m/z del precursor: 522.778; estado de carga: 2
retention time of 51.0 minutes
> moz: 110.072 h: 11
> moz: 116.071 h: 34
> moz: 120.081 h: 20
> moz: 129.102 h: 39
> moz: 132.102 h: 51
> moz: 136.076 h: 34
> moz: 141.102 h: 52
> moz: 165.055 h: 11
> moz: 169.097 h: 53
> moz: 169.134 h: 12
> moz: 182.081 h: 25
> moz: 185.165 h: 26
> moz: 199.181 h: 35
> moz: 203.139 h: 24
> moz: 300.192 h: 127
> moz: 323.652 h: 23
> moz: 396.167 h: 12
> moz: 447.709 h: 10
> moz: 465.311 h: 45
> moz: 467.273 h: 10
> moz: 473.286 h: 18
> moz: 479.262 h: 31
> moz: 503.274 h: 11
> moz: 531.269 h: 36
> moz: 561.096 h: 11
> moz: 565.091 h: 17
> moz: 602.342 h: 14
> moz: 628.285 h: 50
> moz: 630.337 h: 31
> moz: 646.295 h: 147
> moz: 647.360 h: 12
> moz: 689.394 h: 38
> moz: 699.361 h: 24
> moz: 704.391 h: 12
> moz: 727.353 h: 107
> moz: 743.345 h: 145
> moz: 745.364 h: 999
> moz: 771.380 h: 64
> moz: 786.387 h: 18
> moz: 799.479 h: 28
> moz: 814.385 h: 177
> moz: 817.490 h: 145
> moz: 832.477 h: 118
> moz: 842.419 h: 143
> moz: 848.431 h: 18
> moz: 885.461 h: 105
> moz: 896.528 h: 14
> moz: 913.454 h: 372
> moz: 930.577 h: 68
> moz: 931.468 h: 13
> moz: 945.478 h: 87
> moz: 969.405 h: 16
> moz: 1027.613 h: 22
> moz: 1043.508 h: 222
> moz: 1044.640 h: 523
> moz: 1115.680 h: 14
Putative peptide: VPRNYDPAL
Confidence in the match: 0.99
Calculated monoisotopic mass: 1043.5400 Da; Share of listed intensity explained: 57%; Bonds covered: 7 of 8; Stretches of unproven order: R3-N4
Labelled peaks: 132.10 (y1); 203.14 (y2); 300.19 (y3); 848.43 (y7); 945.48 (y8); 467.27 (b4); 630.34 (b5); 745.36 (b6); 842.42 (b7); 913.45 (b8); 727.35 (b6-H2O); 169.13 (a2); 602.34 (a5); 885.46 (a8); 141.10 (int(PA-CO)); 169.10 (int(PA)); 531.27 (int(PRNY)); 646.30 (int(PRNYD)); 743.35 (int(PRNYDP)); 136.08 (Imm-Y)

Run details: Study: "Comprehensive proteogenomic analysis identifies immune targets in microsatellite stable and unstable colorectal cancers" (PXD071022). Sample from Homo sapiens. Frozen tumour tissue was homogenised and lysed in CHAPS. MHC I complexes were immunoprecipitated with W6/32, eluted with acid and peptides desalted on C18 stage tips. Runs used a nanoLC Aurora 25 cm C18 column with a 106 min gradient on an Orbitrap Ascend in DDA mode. Prep note: protease digestion skipped. Instrument | Orbitrap Ascend.